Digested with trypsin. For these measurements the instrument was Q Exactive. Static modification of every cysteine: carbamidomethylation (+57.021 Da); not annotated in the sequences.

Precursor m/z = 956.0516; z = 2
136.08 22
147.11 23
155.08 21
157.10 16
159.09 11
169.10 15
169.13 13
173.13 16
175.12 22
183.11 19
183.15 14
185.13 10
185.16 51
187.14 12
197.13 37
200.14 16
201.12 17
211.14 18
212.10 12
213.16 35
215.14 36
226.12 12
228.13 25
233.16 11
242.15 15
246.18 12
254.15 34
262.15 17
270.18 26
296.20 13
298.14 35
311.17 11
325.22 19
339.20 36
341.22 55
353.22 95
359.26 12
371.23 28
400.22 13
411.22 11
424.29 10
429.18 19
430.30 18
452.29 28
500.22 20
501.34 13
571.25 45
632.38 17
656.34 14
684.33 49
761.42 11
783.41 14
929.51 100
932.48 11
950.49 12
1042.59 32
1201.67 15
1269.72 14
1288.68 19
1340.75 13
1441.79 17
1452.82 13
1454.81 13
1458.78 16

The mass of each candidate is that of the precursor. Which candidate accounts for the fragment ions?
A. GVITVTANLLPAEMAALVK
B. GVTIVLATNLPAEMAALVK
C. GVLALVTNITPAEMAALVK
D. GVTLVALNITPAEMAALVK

Answer: A
For the b and y ions, the match counts are 15 for A, 12 for B, 11 for C and 11 for D.

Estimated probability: 99%
Peaks accounted for:
147.11 y1
157.10 b2
246.18 y2
270.18 b3
298.14 PAE internal
341.22 NLL internal
353.22 b4-H2O
359.26 y3
371.23 b4
400.22 TANL internal
411.22 LPAE internal
429.18 PAEM internal
430.30 y4
452.29 b5-H2O
500.22 PAEMA internal
501.34 y5
571.25 PAEMAA internal
632.38 y6
761.42 y7
929.51 y9
1042.59 y10
1269.72 y12
1340.75 y13
1441.79 y14